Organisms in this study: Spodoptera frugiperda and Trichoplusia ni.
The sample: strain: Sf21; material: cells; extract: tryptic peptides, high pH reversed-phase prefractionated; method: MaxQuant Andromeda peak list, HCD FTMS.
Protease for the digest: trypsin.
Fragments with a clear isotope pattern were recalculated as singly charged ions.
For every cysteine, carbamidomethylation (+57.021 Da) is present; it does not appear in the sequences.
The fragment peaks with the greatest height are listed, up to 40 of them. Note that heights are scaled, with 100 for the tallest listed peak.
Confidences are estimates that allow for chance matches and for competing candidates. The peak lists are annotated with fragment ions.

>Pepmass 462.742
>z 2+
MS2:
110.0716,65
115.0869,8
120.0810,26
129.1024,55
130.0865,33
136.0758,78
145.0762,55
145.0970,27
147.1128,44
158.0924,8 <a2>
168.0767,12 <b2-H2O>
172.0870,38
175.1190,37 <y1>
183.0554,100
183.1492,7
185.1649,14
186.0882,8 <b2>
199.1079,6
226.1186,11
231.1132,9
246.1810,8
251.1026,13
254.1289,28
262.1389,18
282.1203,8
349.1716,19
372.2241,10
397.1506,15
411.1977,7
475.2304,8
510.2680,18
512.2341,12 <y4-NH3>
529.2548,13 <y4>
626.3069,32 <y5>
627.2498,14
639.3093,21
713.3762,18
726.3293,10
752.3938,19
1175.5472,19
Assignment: QGLPPCPR - fairly high, 90%
Calculated monoisotopic mass: 923.4647 Da
Cleavages seen: 4 of 7